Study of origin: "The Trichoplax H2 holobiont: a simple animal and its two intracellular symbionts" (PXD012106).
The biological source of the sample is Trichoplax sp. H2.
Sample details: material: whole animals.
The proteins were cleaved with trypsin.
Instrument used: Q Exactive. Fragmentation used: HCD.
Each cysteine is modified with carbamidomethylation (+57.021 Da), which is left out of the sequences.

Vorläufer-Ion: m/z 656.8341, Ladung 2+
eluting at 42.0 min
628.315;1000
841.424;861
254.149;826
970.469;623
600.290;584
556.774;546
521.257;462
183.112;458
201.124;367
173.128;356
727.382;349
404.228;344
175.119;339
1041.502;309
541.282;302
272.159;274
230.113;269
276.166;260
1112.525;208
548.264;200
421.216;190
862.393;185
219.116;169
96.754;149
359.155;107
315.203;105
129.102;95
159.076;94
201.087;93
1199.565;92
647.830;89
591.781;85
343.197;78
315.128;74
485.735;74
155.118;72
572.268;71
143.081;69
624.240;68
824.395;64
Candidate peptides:
1. ISAAENVSHQTR 0.99
Modifications: none
Precursor error: +0.4 ppm
Backbone bonds with an ion: 11 of 11
From protein: Dystrophin (TRIADDRAFT_30356, B3S724)
Precursor neutral mass: 1311.654 Da
Annotated peaks: internal-AA = 143.08 | internal-SA = 159.08 | a2 = 173.13 | y1 = 175.12 | b2-H2O = 183.11 | internal-AE = 201.09 | b2 = 201.12 | internal-QT = 230.11 | b3-H2O = 254.15 | b3 = 272.16 | y2 = 276.17 | internal-AEN = 315.13 | a4 = 315.20 | b4 = 343.20 | internal-SAAE = 359.16 | y3 = 404.23 | y7++ = 421.22 | y8++ = 485.74 | y9++ = 521.26 | y4 = 541.28 | y10-NH3++ = 548.26 | y10++ = 556.77 | y11-NH3++ = 591.78 | y11++ = 600.29 | y5 = 628.32 | prec-H2O++ = 647.83 | y6 = 727.38 | y7-NH3 = 824.40 | y7 = 841.42 | y8 = 970.47 | y9 = 1041.50 | y11 = 1199.57